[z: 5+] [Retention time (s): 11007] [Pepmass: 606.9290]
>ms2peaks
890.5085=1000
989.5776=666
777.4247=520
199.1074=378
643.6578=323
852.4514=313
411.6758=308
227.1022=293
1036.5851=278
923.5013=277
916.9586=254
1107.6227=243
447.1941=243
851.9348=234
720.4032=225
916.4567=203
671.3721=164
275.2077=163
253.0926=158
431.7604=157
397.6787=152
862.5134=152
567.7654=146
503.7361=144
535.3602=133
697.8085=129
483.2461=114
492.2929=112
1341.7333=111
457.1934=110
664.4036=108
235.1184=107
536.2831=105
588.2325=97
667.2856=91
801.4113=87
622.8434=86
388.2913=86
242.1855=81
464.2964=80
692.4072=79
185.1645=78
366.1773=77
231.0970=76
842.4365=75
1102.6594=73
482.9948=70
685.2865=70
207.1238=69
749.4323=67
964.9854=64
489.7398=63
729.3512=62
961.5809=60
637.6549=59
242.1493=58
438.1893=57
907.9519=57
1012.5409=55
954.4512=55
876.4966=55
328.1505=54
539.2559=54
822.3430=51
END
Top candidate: AGLLHDIGLVLPETEMPHALAGMEFLKK, 99%
Elemental formula: C138H224N34O38S2
Calculated monoisotopic mass: 3029.6082 Da
Precursor error: +0.1 ppm
Organism: Chlorobaculum tepidum
Precursor neutral mass: 3029.609 Da
What each peak is: int PE-CO at 199.1074, int PH-CO at 207.1238, int PE at 227.1022, int ET at 231.0970, int PH at 235.1184, b3 at 242.1493, int LK at 242.1855, int HD at 253.0926, y2 at 275.2077, int PET at 328.1505, int LHD at 366.1773, y3 at 388.2913, int PETE at 457.1934, a5 at 464.2964, b5 at 492.2929, y4 at 535.3602, int PETEM at 588.2325, y11++ at 622.8434, y17+++ at 643.6578, y5 at 664.4036, y12++ at 671.3721, int PETEMP at 685.2865, a7 at 692.4072, b7 at 720.4032, a8 at 749.4323, b8 at 777.4247, y14++ at 801.4113, y15++ at 851.9348, a9 at 862.5134, b9 at 890.5085, y16-NH3++ at 907.9519, y16++ at 916.4567, y16++ isotope at 916.9586, y8 at 923.5013, a10 at 961.5809, y17++ at 964.9854, b10 at 989.5776, y9 at 1036.5851, b11 at 1102.6594, y10 at 1107.6227, y12 at 1341.7333

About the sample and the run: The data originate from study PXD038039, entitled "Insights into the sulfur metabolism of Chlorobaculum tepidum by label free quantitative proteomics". The biological material was derived from Chlorobaculum tepidum TLS. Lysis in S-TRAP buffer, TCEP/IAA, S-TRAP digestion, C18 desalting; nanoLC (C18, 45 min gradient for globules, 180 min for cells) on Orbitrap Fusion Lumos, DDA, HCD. Protein cleavage by trypsin. How were the ions fragmented? By HCD.